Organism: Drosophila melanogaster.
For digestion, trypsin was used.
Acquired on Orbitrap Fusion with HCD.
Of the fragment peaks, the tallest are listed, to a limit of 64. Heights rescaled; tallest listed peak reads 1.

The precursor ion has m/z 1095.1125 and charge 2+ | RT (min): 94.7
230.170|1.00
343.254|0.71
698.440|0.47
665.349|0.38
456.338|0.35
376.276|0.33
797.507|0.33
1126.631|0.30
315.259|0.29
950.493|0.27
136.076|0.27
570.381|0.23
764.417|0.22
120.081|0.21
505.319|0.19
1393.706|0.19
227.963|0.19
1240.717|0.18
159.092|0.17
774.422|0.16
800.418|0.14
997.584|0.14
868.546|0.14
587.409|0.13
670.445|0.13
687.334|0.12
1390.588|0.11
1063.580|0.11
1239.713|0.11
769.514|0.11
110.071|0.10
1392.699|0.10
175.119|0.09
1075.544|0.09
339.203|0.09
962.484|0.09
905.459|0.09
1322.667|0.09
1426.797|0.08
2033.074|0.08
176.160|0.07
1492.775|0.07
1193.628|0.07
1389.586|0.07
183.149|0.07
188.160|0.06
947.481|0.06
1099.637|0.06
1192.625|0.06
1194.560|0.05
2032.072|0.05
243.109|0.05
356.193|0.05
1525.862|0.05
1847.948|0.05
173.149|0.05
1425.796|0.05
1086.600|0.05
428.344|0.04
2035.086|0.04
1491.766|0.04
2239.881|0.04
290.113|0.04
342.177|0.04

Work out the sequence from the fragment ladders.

Given a precursor m/z of 1095.1125 and a charge of 2+, the neutral mass equals 2188.210 Da.

With water plus a proton (19.018) as the starting point, the y ladder from the C-terminus reads:
y1 376.276: +357.258 = K(+229.16)
y2 505.319: +129.043 = E
y3 665.349: +160.030 = C(+57.02)
y4 764.417: +99.068 = V
y5 950.493: +186.076 = W
y6 1063.580: +113.087 = L/I
y7 1192.625: +129.045 = E
y9 1392.699: +200.074 = a mass that would fit A + E
y10 1491.766: +99.067 = V
What is left from the last y ion to MH+: 697.45 = a gap (residues unknown)

From a start of one proton (1.007), the b ions read from the N-terminal end:
b1 343.254: +342.247 = L/I with the terminal +229.16
b2 456.338: +113.084 = L/I
b3 570.381: +114.043 = N
b4 698.440: +128.059 = Q
b5 797.507: +99.067 = V
b6 868.546: +71.039 = A
b7 997.584: +129.038 = E
b8 1126.631: +129.047 = E
b9 1239.713: +113.082 = L/I
b10 1425.796: +186.083 = W

matched_peptide = (+229.16)-LINQVAEEIWVC(+57.02)EK(+229.16); calculated_mass = 2188.197 Da. The masses do not tell L from I, so that choice is not read from the ladders.

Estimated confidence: probable, 90%
Peak labels:
159.092  immonium W
230.170  intact tag
243.109  internal-NQ
315.259  a1
342.177  internal-NQV
343.254  b1
356.193  internal-INQ
376.276  y1
428.344  a2
456.338  b2
505.319  y2
570.381  b3
665.349  y3
670.445  a4
698.440  b4
764.417  y4
769.514  a5
797.507  b5
868.546  b6
950.493  y5
997.584  b7
1063.580  y6
1086.600  precursor-NH3(2+)
1126.631  b8
1192.625  y7
1193.628  y7 iso1
1239.713  b9
1392.699  y9
1425.796  b10
1491.766  y10
1492.775  y10 iso1